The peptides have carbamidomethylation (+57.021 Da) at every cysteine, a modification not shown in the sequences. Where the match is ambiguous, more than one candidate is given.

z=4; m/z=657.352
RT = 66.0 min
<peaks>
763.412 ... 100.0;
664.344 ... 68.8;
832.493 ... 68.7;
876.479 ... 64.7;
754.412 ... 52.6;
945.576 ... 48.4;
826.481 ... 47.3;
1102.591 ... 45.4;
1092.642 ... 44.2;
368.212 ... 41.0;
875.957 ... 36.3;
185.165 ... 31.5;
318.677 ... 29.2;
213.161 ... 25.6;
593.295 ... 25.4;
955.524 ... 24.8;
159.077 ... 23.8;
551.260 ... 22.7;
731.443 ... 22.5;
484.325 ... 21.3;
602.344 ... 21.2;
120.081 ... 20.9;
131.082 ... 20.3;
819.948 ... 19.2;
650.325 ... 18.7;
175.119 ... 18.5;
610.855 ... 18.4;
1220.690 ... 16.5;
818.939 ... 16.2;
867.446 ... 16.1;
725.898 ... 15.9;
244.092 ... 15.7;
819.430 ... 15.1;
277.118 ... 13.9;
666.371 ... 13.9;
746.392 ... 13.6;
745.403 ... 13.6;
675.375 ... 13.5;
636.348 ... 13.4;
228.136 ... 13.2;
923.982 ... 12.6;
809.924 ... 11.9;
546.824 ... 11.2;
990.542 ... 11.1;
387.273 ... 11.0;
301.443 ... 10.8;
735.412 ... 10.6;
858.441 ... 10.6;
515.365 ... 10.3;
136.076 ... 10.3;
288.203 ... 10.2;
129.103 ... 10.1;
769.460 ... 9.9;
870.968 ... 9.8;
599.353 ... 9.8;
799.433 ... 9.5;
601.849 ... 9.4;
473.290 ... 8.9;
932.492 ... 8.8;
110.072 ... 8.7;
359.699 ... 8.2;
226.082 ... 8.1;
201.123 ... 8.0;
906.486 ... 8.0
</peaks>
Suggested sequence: LGEHNIVINEGTEQFITSEKVIR
Match confidence: 0.99
Mods: none | Molecular formula: C115H188N32O38 | Theoretical neutral mass: 2625.3762 Da | Share of listed intensity explained: 64% | Precursor neutral mass: 2625.379 Da
Marked peaks: 110.072 imm H; 120.081 imm F; 131.082 int GT-CO; 159.077 int GT; 175.119 y1+; 226.082 int NE-H2O; 228.136 int NI; 244.092 int NE; 288.203 y2+; 387.273 y3+; 473.290 y8++; 515.365 y4+; 546.824 y9++; 551.260 b5+; 601.849 y10-H2O++; 602.344 y10-NH3++; 610.855 y10++; 636.348 a6+; 664.344 b6+; 666.371 y11-H2O++; 675.375 y11++; 725.898 y12++; 731.443 y6+; 735.412 a7+; 745.403 b7-H2O+; 746.392 b7-NH3+; 754.412 y13++; 763.412 b7+; 809.924 y14-H2O++; 818.939 y14++; 819.430 y21+++; 832.493 y7+; 867.446 y15-NH3++; 875.957 y15++; 923.982 y16-NH3++; 932.492 y16++; 945.576 y8+; 990.542 b9+; 1092.642 y9+; 1220.690 y10+
Looks chimeric with: VIFEGGIDPVLR [z=2] - 213.161 b2+; 484.325 y4+; 599.353 y5+; 769.460 y7+; 826.481 y8+; 955.524 y9+; 1102.591 y10+

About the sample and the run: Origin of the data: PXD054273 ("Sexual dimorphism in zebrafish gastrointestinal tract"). The sample was taken from Danio rerio. Conditions of this sample: material: gastrointestinal tract. The digest was prepared with trypsin. Precursors were fragmented using HCD; instrument: Q Exactive HF.